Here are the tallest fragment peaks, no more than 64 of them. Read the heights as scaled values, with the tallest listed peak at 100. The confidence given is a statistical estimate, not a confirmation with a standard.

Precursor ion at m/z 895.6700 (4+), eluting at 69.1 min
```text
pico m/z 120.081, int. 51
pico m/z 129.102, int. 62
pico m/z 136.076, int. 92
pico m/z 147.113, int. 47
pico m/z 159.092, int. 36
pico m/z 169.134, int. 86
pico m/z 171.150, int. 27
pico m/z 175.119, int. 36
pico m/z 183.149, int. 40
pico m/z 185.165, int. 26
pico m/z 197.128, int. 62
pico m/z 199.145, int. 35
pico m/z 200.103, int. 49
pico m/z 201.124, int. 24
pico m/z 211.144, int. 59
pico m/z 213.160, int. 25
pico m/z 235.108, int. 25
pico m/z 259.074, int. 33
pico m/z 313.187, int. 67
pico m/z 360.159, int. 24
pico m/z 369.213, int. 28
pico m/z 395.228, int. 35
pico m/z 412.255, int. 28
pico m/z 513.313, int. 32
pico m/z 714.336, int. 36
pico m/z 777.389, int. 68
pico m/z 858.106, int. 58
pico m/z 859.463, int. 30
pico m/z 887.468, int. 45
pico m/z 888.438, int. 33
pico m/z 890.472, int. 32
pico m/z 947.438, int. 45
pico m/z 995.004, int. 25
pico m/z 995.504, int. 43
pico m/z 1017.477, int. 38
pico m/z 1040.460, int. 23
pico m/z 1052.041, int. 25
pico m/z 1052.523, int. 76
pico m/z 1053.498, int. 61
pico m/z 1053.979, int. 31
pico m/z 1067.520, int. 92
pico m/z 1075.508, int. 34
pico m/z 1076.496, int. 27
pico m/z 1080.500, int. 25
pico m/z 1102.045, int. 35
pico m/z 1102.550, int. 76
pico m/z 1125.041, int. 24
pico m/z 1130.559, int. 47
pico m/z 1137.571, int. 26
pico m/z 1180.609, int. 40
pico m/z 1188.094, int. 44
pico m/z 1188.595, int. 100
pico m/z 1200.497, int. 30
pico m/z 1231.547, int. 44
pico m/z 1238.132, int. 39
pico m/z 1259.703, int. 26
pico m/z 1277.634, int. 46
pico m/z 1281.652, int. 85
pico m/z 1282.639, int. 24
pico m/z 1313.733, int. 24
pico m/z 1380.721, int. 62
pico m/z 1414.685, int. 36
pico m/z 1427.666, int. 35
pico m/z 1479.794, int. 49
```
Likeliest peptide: EM[+15.9949]EGQFEHTLIVADEGSYLHFIEGC[+57.0215]SAPQLR [90%]
PTMs: oxidation on M2 and carbamidomethylation on C25; Mass error: +1.8 ppm; Share of listed intensity explained: 21%; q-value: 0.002; Order taken from the database: E1-T9, A13-L19, G24-A27, P28-L30
Annotated peaks: 175.119 y1, 513.313 y4, 888.438 y8, 1017.477 y9, 1130.559 y10, 1277.634 y11, 1414.685 y12, 1075.508 y19^2, 1125.041 y20^2, 1238.132 y22^2, 259.074 b2-H2O, 1200.497 b10-H2O, 120.081 imm(F), 136.076 imm(Y)

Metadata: Experimental condition: organism: Metallosphaera javensis; material: whole cells; treatment: none (host monoculture). Digestion protease: trypsin. Recorded with HCD fragmentation (instrument: Orbitrap Exploris 480).